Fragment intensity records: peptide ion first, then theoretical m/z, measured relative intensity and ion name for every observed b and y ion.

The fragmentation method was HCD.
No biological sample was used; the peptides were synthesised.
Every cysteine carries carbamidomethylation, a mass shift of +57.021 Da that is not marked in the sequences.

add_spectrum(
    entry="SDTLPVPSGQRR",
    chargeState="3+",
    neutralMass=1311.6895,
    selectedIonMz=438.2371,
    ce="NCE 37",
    ions=[(175.119,38,"y1"),(203.066,33,"b2"),(302.170,2,"y5(2+)"),(304.114,18,"b3"),(350.696,100,"y6(2+)"),(400.230,14,"y7(2+)"),(448.757,60,"y8(2+)"),(505.299,6,"y9(2+)"),(516.300,2,"y4"),(555.823,12,"y10(2+)"),(603.332,5,"y5"),(613.336,3,"y11(2+)"),(700.385,35,"y6"),(799.453,2,"y7"),(896.506,3,"y8")]
)

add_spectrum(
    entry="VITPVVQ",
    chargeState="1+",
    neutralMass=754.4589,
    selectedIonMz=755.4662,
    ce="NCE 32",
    ions=[(147.076,15,"y1"),(213.160,21,"b2"),(246.145,67,"y2"),(314.207,18,"b3"),(345.213,4,"y3"),(411.260,3,"b4"),(442.266,100,"y4"),(510.329,15,"b5"),(543.314,20,"y5"),(609.397,7,"b6")]
)

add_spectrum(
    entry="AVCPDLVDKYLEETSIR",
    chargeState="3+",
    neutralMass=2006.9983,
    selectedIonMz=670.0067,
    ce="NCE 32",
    ions=[(171.113,31,"b2"),(175.119,19,"y1"),(288.203,3,"y2"),(331.143,29,"b3"),(375.235,8,"y3"),(424.230,2,"y7(2+)"),(476.283,25,"y4"),(505.761,2,"y8(2+)"),(569.809,8,"y9(2+)"),(605.325,33,"y5"),(627.322,12,"y10(2+)"),(656.307,1,"b6"),(676.856,13,"y11(2+)"),(733.398,27,"y12(2+)"),(734.368,56,"y6"),(790.912,24,"y13(2+)"),(839.438,100,"y14(2+)"),(847.452,50,"y7"),(919.454,44,"y15(2+)"),(1010.515,48,"y8"),(1138.610,23,"y9"),(1161.561,2,"b10"),(1253.637,35,"y10"),(1352.706,12,"y11"),(1465.790,3,"y12")]
)

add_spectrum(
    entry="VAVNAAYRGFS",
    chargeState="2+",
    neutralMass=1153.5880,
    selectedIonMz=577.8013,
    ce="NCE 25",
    ions=[(106.050,4,"y1"),(171.113,94,"b2"),(253.118,4,"y2"),(270.181,34,"b3"),(310.140,2,"y3"),(384.224,13,"b4"),(386.193,1,"y7(2+)"),(423.235,2,"b8(2+)"),(443.214,9,"y8(2+)"),(451.746,5,"b9(2+)"),(455.261,16,"b5"),(466.241,15,"y4"),(492.749,42,"y9(2+)"),(525.280,6,"b10(2+)"),(526.298,6,"b6"),(528.267,4,"y10(2+)"),(629.304,46,"y5"),(689.362,1,"b7"),(700.341,74,"y6"),(771.378,54,"y7"),(845.463,5,"b8"),(885.421,100,"y8"),(902.484,6,"b9"),(984.490,35,"y9"),(1049.553,2,"b10"),(1055.527,13,"y10")]
)

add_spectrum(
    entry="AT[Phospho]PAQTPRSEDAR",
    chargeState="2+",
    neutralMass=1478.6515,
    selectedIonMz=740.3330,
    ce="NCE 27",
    ions=[(175.119,1,"y1"),(246.156,41,"y2"),(361.183,1,"y3"),(466.233,2,"y8(2+)"),(530.263,2,"y9(2+)"),(614.307,100,"y11(2+)"),(830.411,1,"y7"),(1234.510,10,"b11")]
)

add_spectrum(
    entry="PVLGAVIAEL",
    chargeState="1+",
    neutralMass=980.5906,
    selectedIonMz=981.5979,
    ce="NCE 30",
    ions=[(197.128,24,"b2"),(310.213,31,"b3"),(367.234,21,"b4"),(438.271,91,"b5"),(537.340,100,"b6"),(650.424,29,"b7"),(721.461,14,"b8"),(850.503,7,"b9")]
)